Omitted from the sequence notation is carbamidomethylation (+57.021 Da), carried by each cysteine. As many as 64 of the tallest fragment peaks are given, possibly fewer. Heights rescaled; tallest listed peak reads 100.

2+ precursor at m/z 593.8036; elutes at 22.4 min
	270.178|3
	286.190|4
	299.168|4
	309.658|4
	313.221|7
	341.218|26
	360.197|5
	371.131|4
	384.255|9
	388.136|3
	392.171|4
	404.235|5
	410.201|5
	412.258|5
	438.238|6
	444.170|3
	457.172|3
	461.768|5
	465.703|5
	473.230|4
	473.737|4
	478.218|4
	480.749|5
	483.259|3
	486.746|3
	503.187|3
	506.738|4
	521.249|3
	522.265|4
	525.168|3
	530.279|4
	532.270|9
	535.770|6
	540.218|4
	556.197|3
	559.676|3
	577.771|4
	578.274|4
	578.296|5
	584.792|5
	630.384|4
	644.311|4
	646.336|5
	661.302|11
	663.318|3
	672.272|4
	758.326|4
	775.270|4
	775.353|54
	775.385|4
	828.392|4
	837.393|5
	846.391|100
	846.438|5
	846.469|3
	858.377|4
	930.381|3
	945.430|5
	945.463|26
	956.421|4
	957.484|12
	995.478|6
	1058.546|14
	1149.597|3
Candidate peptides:
- AGLVANEEQ[Deamidated]VR	fairly high
Elemental formula: C49H83N15O19
Intensity explained: 58%
Cleavages seen: 6 of 10
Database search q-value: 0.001
Neutral mass: 1185.593 Da
Ions assigned:
	270.178|3 [GLV internal]
	286.190|4 [n/a]
	299.168|4 [n/a]
	309.658|4 [n/a]
	313.221|7 [a4+]
	341.218|26 [b4+]
	360.197|5 [n/a]
	371.131|4 [n/a]
	384.255|9 [n/a]
	388.136|3 [EEQ[Deamidated] internal]
	392.171|4 [n/a]
	404.235|5 [n/a]
	410.201|5 [n/a]
	412.258|5 [b5+]
	438.238|6 [n/a]
	444.170|3 [ANEE internal]
	457.172|3 [n/a]
	461.768|5 [n/a]
	465.703|5 [n/a]
	473.230|4 [y8++]
	473.737|4 [n/a]
	478.218|4 [n/a]
	480.749|5 [n/a]
	483.259|3 [n/a]
	486.746|3 [n/a]
	503.187|3 [n/a]
	506.738|4 [n/a]
	521.249|3 [n/a]
	522.265|4 [n/a]
	525.168|3 [n/a]
	530.279|4 [n/a]
	532.270|9 [y4+]
	535.770|6 [n/a]
	540.218|4 [n/a]
	556.197|3 [n/a]
	559.676|3 [n/a]
	577.771|4 [n/a]
	578.274|4 [n/a]
	578.296|5 [n/a]
	584.792|5 [prec-H2O++]
	630.384|4 [n/a]
	644.311|4 [n/a]
	646.336|5 [n/a]
	661.302|11 [y5+]
	663.318|3 [n/a]
	672.272|4 [n/a]
	758.326|4 [y6-NH3+]
	775.270|4 [n/a]
	775.353|54 [y6+]
	775.385|4 [n/a]
	828.392|4 [y7-H2O+]
	837.393|5 [n/a]
	846.391|100 [y7+]
	846.438|5 [n/a]
	846.469|3 [n/a]
	858.377|4 [n/a]
	930.381|3 [n/a]
	945.430|5 [n/a]
	945.463|26 [y8+]
	956.421|4 [n/a]
	957.484|12 [n/a]
	995.478|6 [b10-NH3+]
	1058.546|14 [y9+]
	1149.597|3 [n/a]

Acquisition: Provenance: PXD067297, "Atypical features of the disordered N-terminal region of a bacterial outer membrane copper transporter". Organism: Caulobacter vibrioides NA1000. Sample details: strain: NA1000; medium: PYE. The enzyme used for digestion was trypsin. Tandem mass spectra were obtained on timsTOF Pro.